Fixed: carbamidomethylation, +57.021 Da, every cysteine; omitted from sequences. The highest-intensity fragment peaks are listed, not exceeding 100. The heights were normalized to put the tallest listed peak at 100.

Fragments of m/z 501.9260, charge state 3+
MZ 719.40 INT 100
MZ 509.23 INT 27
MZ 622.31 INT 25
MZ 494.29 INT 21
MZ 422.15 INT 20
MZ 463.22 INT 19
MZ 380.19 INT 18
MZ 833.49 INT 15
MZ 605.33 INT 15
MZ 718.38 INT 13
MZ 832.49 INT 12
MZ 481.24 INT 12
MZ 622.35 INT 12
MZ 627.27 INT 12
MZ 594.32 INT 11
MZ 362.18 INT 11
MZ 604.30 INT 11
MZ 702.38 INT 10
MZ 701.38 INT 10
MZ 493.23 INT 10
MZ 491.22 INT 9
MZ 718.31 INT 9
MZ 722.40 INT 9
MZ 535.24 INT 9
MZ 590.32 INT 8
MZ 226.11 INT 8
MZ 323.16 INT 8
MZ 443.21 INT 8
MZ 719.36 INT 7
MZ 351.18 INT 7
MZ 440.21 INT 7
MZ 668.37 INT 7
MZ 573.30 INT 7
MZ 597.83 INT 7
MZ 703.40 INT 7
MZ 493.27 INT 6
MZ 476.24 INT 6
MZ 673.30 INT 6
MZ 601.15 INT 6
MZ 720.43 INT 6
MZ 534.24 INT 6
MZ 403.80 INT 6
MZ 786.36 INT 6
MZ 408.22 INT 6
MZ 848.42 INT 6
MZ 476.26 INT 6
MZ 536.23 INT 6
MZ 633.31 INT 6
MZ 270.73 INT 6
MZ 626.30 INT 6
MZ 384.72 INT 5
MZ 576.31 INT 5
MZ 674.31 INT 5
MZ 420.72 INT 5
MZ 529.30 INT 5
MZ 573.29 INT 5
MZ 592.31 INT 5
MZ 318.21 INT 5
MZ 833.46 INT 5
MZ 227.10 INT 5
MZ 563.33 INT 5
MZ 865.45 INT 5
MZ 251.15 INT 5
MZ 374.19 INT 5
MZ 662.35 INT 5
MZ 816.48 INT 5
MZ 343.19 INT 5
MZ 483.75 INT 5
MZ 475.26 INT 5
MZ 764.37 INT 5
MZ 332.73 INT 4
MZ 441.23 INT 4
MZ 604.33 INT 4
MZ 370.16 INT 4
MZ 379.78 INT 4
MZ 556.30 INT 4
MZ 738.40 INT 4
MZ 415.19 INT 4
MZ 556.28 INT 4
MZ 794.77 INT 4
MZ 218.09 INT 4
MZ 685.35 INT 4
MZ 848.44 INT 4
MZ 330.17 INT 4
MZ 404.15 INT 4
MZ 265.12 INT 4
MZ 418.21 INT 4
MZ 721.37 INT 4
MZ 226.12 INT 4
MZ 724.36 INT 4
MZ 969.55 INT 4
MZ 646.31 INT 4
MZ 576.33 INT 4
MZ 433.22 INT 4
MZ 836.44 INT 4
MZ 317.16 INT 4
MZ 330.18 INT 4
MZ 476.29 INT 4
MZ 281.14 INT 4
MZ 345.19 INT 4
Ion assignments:
265.12 a(2)
380.19 int. EIH
404.15 b(3)-H2O
476.26 int. HLPQ
476.29 y(4)-H2O
493.27 int. EIHL
494.29 y(4)
509.23 int. EEIH
535.24 b(4)
573.30 int. PQFSL
597.83 y(10)-NH3²⁺
605.33 y(5)-NH3
622.35 y(5)
702.38 y(6)-NH3
719.40 y(6)
832.49 y(7)
969.55 y(8)
Interpretation: YEEIHLPQFSLK
Match confidence: very likely, 90%
Formula: C71H106N16O20 | Monoisotopic mass: 1502.7769 Da | Precursor error: -13.8 ppm | Bonds covered: 5 of 11 | Precursor neutral mass: 1502.756 Da | Order not shown by the fragments: Y1-I4, F9-K12

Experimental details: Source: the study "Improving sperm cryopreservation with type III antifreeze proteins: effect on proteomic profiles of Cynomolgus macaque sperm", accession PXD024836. Conditions of this sample: organism: Macaca fascicularis; material: sperm. Proteins were subjected to digestion with trypsin. Mass spectrometer used: timsTOF Pro.